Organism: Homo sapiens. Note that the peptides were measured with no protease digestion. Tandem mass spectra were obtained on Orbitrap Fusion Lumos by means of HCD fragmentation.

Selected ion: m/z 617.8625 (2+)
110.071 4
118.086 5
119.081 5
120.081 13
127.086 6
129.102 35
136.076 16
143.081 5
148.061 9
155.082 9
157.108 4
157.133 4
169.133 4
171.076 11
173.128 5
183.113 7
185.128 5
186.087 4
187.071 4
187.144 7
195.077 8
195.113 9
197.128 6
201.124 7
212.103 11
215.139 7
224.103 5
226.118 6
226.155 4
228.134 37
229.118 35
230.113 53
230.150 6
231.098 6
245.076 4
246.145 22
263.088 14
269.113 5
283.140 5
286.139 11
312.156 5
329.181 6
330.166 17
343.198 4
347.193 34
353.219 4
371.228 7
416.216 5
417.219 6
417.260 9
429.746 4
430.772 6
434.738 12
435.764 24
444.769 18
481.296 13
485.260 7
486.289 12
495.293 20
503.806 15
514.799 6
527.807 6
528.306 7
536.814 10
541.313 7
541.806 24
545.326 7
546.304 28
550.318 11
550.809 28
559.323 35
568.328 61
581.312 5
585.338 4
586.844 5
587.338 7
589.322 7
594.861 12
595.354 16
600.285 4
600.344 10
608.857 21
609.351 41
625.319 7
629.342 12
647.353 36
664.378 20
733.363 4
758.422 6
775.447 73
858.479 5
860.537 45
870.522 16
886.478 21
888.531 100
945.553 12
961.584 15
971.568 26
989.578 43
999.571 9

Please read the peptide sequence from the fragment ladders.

The uncharged mass of the precursor at m/z 617.8625 (2+) is 1233.710 Da.

y series, read from the C-terminus, beginning at water plus a proton (19.018):
y1 118.086: +99.068 = V
y2 246.145: +128.059 = Q
y3 347.193: +101.048 = T
Last y -> MH+ (whole peptide): 887.52 = residues not identified by this step

The b ions, taken from the N-terminus, build up from a proton (1.007):
b 417.260: +416.253 = residues not identified by this step
b 546.304: +129.044 = E
b 647.353: +101.049 = T
b 775.447: +128.094 = K
b 888.531: +113.084 = L/I
b 989.578: +101.047 = T
From the last b ion to the whole peptide (MH+ - H2O): 227.13 = a gap that fits A + R, or L/I + N, or Q + V (order open)

So far the sequence reads [416.253]ETKLTQV, with masses in place of the unread parts. L stands for leucine or isoleucine, which have the same mass.

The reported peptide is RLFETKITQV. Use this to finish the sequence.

416.253: RLF, 416.254 by calculation
Peptide mass: 1233.708 Da (calculated).

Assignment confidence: very high
Interpreted peaks:
888.531: b7
775.447: b6
230.113: int(TQ)
860.537: a7
989.578: b8
609.351: parent-NH3^2+
228.134: y2-H2O
647.353: b5
229.118: y2-NH3
559.323: b9^2+
347.193: y3
550.809: b9-NH3^2+
546.304: b4
971.568: b8-H2O
435.764: b7-H2O^2+
246.145: y2
608.857: parent-H2O^2+
495.293: b8^2+
444.769: b7^2+
330.166: y3-NH3
870.522: b7-H2O
961.584: a8
120.081: imm(F)
486.289: b8-H2O^2+
629.342: b5-H2O
212.103: int(TQ-H2O)
550.318: b9-H2O^2+
417.260: b3
187.144: int(IT-CO)
215.139: int(IT)
758.422: b6-NH3
230.150: int(TK)
329.181: y3-H2O
231.098: int(ET)
197.128: int(IT-H2O)
118.086: y1
343.198: int(ITQ)